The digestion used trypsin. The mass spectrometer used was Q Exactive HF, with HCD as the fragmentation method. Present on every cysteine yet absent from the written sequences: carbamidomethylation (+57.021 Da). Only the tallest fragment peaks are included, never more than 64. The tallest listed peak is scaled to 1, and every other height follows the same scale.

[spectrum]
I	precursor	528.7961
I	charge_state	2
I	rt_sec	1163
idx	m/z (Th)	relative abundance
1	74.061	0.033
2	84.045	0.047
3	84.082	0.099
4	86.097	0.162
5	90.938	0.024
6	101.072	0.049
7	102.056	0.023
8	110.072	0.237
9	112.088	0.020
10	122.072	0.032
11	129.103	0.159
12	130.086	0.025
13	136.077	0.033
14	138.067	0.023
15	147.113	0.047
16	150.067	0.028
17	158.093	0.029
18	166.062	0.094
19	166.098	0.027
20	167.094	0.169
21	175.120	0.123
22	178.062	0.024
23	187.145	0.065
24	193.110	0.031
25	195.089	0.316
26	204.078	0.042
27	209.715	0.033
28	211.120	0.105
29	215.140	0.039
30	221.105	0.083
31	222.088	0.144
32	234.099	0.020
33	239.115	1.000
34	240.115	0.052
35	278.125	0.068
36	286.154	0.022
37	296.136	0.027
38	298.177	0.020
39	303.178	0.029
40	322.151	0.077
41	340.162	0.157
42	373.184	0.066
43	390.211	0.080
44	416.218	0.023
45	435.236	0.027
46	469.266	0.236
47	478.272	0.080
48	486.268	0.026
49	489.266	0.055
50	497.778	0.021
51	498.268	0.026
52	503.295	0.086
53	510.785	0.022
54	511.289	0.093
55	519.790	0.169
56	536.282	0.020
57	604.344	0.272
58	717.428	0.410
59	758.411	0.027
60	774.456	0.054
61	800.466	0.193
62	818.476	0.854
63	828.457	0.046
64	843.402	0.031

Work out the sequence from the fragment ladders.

At charge 2+, a precursor m/z of 528.7961 gives a neutral mass of 1055.578 Da.

y ladder as read from the C-terminus, with water plus a proton (19.018) as the base:
y1 175.120: +156.102 = R
y? 303.178: +128.058 = a gap that fits Q, or A + G (order open)
y? 390.211: +87.033 = S
y? 503.295: +113.084 = L/I
y? 604.344: +101.049 = T
y? 717.428: +113.084 = L/I
y? 818.476: +101.048 = T
Between the last y ion and the whole peptide (MH+): 238.11 = a gap that fits H + T (order open)

Beginning at a proton (1.007), read the b ions from the N-terminus:
b2 239.115: +238.108 = a gap that fits H + T (order open)
b3 340.162: +101.047 = T

Result: [238.108 Da]TLTLS[128.058 Da]R, incomplete where a mass is shown. L stands for leucine or isoleucine, which have the same mass.

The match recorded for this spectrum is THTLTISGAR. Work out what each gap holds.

238.108 Da is TH, whose residues add up to 238.107.
128.058 Da is GA, whose residues add up to 128.059.
The peptide's calculated mass is 1055.572 Da.

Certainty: confident, 99%
Fragment matches: 239.115 b2, 818.476 y8, 717.428 y7, 604.344 y6, 110.072 imm. H, 469.266 y9-H2O(2+), 800.466 y8-H2O, 519.790 prec-H2O(2+), 86.097 imm. L/I, 340.162 b3, 175.120 y1, 211.120 a2, 503.295 y5, 221.105 b2-H2O, 390.211 y4, 478.272 y9(2+), 322.151 b3-H2O, 373.184 y4-NH3, 187.145 int. TL-CO, 215.140 int. TL, 74.061 a1, 303.178 y3, 158.093 y1-NH3, 435.236 b4-H2O, 486.268 y5-NH3, 286.154 y3-NH3, 536.282 b5-H2O, 112.088 imm. R-NH3